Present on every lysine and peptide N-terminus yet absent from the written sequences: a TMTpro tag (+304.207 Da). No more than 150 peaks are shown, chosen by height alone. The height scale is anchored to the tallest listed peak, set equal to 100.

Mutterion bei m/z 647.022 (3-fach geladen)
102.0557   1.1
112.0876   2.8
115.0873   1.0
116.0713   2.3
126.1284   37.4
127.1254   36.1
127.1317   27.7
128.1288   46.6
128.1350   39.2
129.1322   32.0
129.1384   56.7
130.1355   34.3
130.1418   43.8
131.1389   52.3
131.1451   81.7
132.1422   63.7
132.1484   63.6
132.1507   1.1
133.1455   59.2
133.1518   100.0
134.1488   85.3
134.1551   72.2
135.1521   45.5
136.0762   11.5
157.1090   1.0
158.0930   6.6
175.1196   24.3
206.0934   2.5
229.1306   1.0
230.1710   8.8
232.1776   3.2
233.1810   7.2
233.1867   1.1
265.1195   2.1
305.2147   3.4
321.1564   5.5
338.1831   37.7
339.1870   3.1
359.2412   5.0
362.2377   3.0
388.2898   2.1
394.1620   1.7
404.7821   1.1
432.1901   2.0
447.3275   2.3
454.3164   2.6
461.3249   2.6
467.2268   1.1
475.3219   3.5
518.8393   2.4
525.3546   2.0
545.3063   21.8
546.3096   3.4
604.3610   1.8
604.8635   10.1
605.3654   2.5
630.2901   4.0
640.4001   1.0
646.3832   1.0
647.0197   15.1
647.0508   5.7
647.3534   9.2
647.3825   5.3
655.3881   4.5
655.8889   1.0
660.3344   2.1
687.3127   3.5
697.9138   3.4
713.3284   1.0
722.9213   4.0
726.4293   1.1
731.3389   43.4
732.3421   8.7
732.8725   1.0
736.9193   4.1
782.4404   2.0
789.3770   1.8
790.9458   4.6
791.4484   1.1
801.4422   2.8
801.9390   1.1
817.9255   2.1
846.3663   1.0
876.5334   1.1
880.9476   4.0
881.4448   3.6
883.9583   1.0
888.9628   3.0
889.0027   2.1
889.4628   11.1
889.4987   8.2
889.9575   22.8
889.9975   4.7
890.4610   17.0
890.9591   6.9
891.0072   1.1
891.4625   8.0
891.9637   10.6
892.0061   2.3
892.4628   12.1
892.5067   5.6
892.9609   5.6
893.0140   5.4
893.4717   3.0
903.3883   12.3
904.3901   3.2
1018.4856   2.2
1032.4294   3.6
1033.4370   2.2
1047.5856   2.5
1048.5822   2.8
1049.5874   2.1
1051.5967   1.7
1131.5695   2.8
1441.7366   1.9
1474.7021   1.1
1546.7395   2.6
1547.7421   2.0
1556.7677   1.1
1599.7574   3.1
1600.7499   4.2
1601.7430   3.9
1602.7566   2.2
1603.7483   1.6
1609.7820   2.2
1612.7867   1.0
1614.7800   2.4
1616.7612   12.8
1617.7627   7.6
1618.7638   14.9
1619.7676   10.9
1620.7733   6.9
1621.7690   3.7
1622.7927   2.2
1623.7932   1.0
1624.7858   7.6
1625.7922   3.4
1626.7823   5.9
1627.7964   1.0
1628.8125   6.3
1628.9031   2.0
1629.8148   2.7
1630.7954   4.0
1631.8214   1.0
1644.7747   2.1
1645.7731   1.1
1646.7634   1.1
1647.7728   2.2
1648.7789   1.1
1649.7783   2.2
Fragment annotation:
mz,ion
175.1196,y1 +R
338.1831,y2 +Y
467.2268,y3 +E
630.2901,y4 +Y
731.3389,y5 +T
846.3663,y6 +D
903.3883,y7 +G
1032.4294,y8 +E
732.8725,y9++ +K
362.2377,b1 +G
475.3219,b2 +L
454.3164,b3++ +K
518.8393,b4++ +E
604.8635,b6++ +GD
655.3881,b7++ +T
736.9193,b8++ +Y
801.4422,b9++ +E
157.1090,y1-H2O
158.0930,y1-NH3
321.1564,y2-NH3
713.3284,y5-H2O
447.3275,a2
647.0197,parent+++
265.1195,int. TY
394.1620,int. TYE
102.0557,imm. E
112.0876,imm. R-NH3
136.0762,imm. Y
305.2147,whole tag
126.1284,tag reporter
127.1254,tag reporter
127.1317,tag reporter
128.1288,tag reporter
128.1350,tag reporter
129.1322,tag reporter
129.1384,tag reporter
130.1355,tag reporter
130.1418,tag reporter
131.1389,tag reporter
131.1451,tag reporter
132.1422,tag reporter
132.1484,tag reporter
132.1507,tag reporter
133.1455,tag reporter
133.1518,tag reporter
134.1488,tag reporter
134.1551,tag reporter
135.1521,tag reporter
339.1870,y2 iso1
605.3654,b6++ iso1
647.3534,parent+++ iso1
655.8889,b7++ iso1
732.3421,y5 iso1
801.9390,b9++ iso1
904.3901,y7 iso1
1033.4370,y8 iso1
Call: GLKEGDTYEYR
How sure: 0.99
Formula: C74[13C]14H137N17[15N]4O27
Calculated mass: 1938.0344 Da
Explained intensity: 76%
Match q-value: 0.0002
Source protein: Titin (Ttn, A2ASS6)
Stretches of unproven order: none

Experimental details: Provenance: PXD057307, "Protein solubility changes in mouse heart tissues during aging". organism=Mus musculus. Conditions of this sample: material: heart tissue; fraction: 31. The peptides come from proteins digested with trypsin. The peptide ions were fragmented by HCD; the mass spectrometer was Q Exactive HF.